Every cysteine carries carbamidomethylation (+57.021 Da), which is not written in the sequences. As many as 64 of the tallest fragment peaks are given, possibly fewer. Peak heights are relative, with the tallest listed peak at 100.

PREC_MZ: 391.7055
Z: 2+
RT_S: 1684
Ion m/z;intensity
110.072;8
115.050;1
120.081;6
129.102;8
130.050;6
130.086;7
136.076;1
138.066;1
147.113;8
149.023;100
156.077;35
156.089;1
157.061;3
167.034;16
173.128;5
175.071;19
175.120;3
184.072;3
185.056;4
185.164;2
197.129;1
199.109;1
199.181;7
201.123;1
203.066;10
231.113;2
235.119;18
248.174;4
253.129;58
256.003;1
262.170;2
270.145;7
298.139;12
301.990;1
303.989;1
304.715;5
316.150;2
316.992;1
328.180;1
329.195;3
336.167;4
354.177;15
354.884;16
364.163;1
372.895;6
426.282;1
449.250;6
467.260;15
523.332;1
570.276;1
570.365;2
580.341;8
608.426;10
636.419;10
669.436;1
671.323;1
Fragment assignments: {"156.077": "y1 +H", "253.129": "y2 +P", "354.177": "y3 +T", "467.260": "y4 +I", "580.341": "y5 +L", "203.066": "b2 +DS", "316.150": "b3 +L", "138.066": "y1-H2O", "235.119": "y2-H2O", "336.167": "y3-H2O", "449.250": "y4-H2O", "185.056": "b2-H2O", "298.139": "b3-H2O", "175.071": "a2", "173.128": "int. SL-CO", "199.109": "int. TP", "201.123": "int. SL", "110.072": "immonium H"}
Peptide matches:
- DSLITPH [0.99]
Molecular formula: C34H55N9O12; Theoretical neutral mass: 781.3970 Da; Intensity explained: 47%; Observed mass: 781.396 Da; Residues whose order the peaks leave open: D1-S2

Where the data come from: Sample species: Homo sapiens. How were the ions fragmented? By HCD.